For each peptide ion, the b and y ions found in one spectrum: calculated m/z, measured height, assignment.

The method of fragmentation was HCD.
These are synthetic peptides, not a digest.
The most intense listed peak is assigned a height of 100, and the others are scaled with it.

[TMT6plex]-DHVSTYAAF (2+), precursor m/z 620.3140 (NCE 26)
mz=1074.54; rel=7; annotation=b8
mz=1003.50; rel=17; annotation=b7
mz=932.47; rel=11; annotation=b6
mz=769.40; rel=11; annotation=b5
mz=668.36; rel=8; annotation=b4
mz=581.32; rel=13; annotation=b3
mz=537.77; rel=33; annotation=b8++
mz=502.26; rel=100; annotation=b7++
mz=482.26; rel=7; annotation=b2
mz=466.74; rel=37; annotation=b6++
mz=385.21; rel=18; annotation=b5++
mz=334.68; rel=6; annotation=b4++
mz=308.16; rel=3; annotation=y3
mz=237.12; rel=9; annotation=y2
mz=166.09; rel=10; annotation=y1

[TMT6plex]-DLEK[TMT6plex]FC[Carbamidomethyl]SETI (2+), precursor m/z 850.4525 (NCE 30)
mz=1467.76; rel=1; annotation=b8
mz=1355.71; rel=9; annotation=y9
mz=1338.71; rel=1; annotation=b7
mz=1242.62; rel=4; annotation=y8
mz=1113.58; rel=7; annotation=y7
mz=1091.65; rel=3; annotation=b5
mz=944.58; rel=3; annotation=b4
mz=784.91; rel=68; annotation=b9++
mz=756.32; rel=1; annotation=y6
mz=734.38; rel=100; annotation=b8++
mz=669.86; rel=23; annotation=b7++
mz=626.34; rel=28; annotation=b6++
mz=609.25; rel=1; annotation=y5
mz=587.32; rel=15; annotation=b3
mz=546.33; rel=18; annotation=b5++
mz=458.28; rel=8; annotation=b2
mz=345.20; rel=25; annotation=b1
mz=233.15; rel=5; annotation=y2
mz=132.10; rel=1; annotation=y1

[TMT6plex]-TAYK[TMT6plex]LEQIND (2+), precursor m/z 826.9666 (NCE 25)
mz=1292.76; rel=3; annotation=b7
mz=1251.68; rel=3; annotation=y8
mz=1164.70; rel=5; annotation=b6
mz=1088.61; rel=3; annotation=y7
mz=1035.66; rel=4; annotation=b5
mz=922.58; rel=4; annotation=b4
mz=760.45; rel=80; annotation=b9++
mz=703.43; rel=100; annotation=b8++
mz=646.88; rel=53; annotation=b7++
mz=582.86; rel=33; annotation=b6++
mz=565.32; rel=5; annotation=b3
mz=518.33; rel=9; annotation=b5++
mz=489.23; rel=6; annotation=y4
mz=402.26; rel=8; annotation=b2
mz=361.17; rel=3; annotation=y3
mz=331.22; rel=9; annotation=b1
mz=248.09; rel=4; annotation=y2

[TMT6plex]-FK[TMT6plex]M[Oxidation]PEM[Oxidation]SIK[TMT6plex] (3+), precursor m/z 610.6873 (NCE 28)
mz=949.52; rel=23; annotation=y6
mz=881.53; rel=14; annotation=b3
mz=734.50; rel=8; annotation=b2
mz=727.89; rel=24; annotation=b8++
mz=727.41; rel=20; annotation=y8++
mz=723.43; rel=31; annotation=y4
mz=671.35; rel=15; annotation=b7++
mz=627.83; rel=30; annotation=b6++
mz=576.39; rel=55; annotation=y3
mz=554.32; rel=90; annotation=b5++
mz=489.36; rel=42; annotation=y2
mz=475.26; rel=35; annotation=y6++
mz=441.27; rel=100; annotation=b3++
mz=377.24; rel=25; annotation=b1
mz=376.28; rel=56; annotation=y1
mz=367.75; rel=32; annotation=b2++

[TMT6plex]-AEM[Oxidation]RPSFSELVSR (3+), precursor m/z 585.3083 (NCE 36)
mz=1021.53; rel=100; annotation=y9
mz=924.48; rel=23; annotation=y8
mz=837.45; rel=31; annotation=y7
mz=790.40; rel=8; annotation=b12++
mz=746.89; rel=15; annotation=b11++
mz=697.35; rel=23; annotation=b10++
mz=690.38; rel=54; annotation=y6
mz=662.84; rel=23; annotation=y11++
mz=640.81; rel=46; annotation=b9++
mz=603.35; rel=15; annotation=y5
mz=589.32; rel=31; annotation=y10++
mz=511.27; rel=15; annotation=y9++
mz=474.30; rel=38; annotation=y4
mz=430.25; rel=77; annotation=b2
mz=367.20; rel=15; annotation=b4++
mz=361.22; rel=15; annotation=y3
mz=301.21; rel=15; annotation=b1
mz=262.15; rel=15; annotation=y2
mz=175.12; rel=69; annotation=y1

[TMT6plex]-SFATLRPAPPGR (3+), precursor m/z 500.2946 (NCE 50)
mz=905.54; rel=2; annotation=b6
mz=749.44; rel=12; annotation=b5
mz=636.36; rel=55; annotation=b4
mz=594.34; rel=74; annotation=y6
mz=537.32; rel=10; annotation=b8++
mz=535.31; rel=91; annotation=b3
mz=501.80; rel=12; annotation=b7++
mz=497.28; rel=20; annotation=y5
mz=464.27; rel=89; annotation=b2
mz=453.27; rel=23; annotation=b6++
mz=426.25; rel=77; annotation=y4
mz=375.72; rel=2; annotation=y7++
mz=329.19; rel=38; annotation=y3
mz=317.20; rel=63; annotation=b1
mz=232.14; rel=10; annotation=y2
mz=213.63; rel=9; annotation=y4++
mz=175.12; rel=100; annotation=y1
mz=165.10; rel=3; annotation=y3++

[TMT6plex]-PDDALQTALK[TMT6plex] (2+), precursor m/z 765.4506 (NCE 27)
mz=1154.63; rel=13; annotation=b9
mz=1088.65; rel=21; annotation=y8
mz=1041.54; rel=11; annotation=b8
mz=973.62; rel=52; annotation=y7
mz=970.50; rel=7; annotation=b7
mz=902.59; rel=11; annotation=y6
mz=869.46; rel=16; annotation=b6
mz=789.50; rel=17; annotation=y5
mz=741.40; rel=21; annotation=b5
mz=661.44; rel=20; annotation=y4
mz=628.31; rel=16; annotation=b4
mz=560.40; rel=14; annotation=y3
mz=557.28; rel=100; annotation=b3
mz=489.36; rel=20; annotation=y2
mz=442.25; rel=49; annotation=b2
mz=376.28; rel=46; annotation=y1

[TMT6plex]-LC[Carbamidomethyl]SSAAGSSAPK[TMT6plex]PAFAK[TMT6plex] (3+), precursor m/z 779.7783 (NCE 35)
mz=1589.94; rel=2; annotation=y12
mz=1575.86; rel=2; annotation=b12
mz=1518.90; rel=3; annotation=y11
mz=1374.85; rel=2; annotation=y9
mz=1287.82; rel=3; annotation=y8
mz=1216.78; rel=17; annotation=y7
mz=1121.55; rel=24; annotation=b10
mz=1119.73; rel=5; annotation=y6
mz=1050.51; rel=20; annotation=b9
mz=998.04; rel=14; annotation=y16++
mz=981.53; rel=5; annotation=b16++
mz=963.48; rel=12; annotation=b8
mz=946.01; rel=6; annotation=b15++
mz=918.03; rel=7; annotation=y15++
mz=876.44; rel=11; annotation=b7
mz=874.51; rel=5; annotation=y14++
mz=872.48; rel=8; annotation=b14++
mz=830.99; rel=5; annotation=y13++
mz=819.42; rel=18; annotation=b6
mz=795.47; rel=8; annotation=y12++
mz=788.43; rel=50; annotation=b12++
mz=762.47; rel=100; annotation=y5
mz=759.96; rel=9; annotation=y11++
mz=748.39; rel=23; annotation=b5
mz=731.45; rel=4; annotation=y10++
mz=687.93; rel=6; annotation=y9++
mz=677.35; rel=13; annotation=b4
mz=665.42; rel=8; annotation=y4
mz=644.41; rel=14; annotation=y8++
mz=608.89; rel=78; annotation=y7++
mz=594.38; rel=17; annotation=y3
mz=590.32; rel=8; annotation=b3
mz=560.37; rel=3; annotation=y6++
mz=503.28; rel=15; annotation=b2
mz=447.31; rel=20; annotation=y2
mz=381.74; rel=1; annotation=y5++
mz=376.28; rel=26; annotation=y1
mz=343.25; rel=29; annotation=b1